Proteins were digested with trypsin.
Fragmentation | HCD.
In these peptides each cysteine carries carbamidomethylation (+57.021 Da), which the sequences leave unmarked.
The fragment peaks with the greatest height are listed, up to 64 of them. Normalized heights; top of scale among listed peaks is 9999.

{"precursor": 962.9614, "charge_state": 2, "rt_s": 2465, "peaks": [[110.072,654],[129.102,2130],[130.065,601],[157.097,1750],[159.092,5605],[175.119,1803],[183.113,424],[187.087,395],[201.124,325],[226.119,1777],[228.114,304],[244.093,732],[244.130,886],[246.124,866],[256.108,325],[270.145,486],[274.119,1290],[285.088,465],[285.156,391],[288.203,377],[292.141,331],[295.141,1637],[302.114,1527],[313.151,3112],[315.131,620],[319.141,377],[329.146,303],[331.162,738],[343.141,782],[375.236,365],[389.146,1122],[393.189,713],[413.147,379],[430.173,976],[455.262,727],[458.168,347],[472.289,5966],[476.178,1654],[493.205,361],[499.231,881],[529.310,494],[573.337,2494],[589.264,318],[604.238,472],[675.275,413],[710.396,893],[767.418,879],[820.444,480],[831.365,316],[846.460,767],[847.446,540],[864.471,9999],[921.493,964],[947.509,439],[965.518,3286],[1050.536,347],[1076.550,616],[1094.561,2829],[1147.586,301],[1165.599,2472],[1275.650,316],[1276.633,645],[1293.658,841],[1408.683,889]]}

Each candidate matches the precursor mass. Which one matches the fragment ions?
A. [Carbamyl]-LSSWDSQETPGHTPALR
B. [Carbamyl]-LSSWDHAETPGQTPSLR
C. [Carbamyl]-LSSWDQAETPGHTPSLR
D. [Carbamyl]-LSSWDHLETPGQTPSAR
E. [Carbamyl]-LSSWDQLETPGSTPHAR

Best fit: C
Compare the matched b and y ions: 7 for A, 10 for B, 17 for C, 6 for D and 7 for E.

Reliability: secure, 99%
Assigned peaks:
y1	175.119
y2	288.203
y3	375.236
y4	472.289
y5	573.337
y6	710.396
y7	767.418
y8	864.471
y9	965.518
y10	1094.561
y11	1165.599
y12	1293.658
y13	1408.683
b1	157.097
b2	244.130
b3	331.162
b7	831.365
y4-NH3	455.262
y8-H2O	846.460
y8-NH3	847.446
y9-H2O	947.509
y10-H2O	1076.550
y11-H2O	1147.586
y12-H2O	1275.650
y12-NH3	1276.633
b2-H2O	226.119
b3-H2O	313.151
b4-H2O	499.231
a1	129.102
SL-H2O internal	183.113
SL internal	201.124
DQ internal	244.093
SW-CO internal	246.124
SW-H2O internal	256.108
SW internal	274.119
PGH internal	292.141
WD internal	302.114
DQA internal	315.131
QAE internal	329.146
SWD internal	389.146
TPGH internal	393.189
WDQ internal	430.173
SSWD internal	476.178
imm(H)	110.072
imm(W)	159.092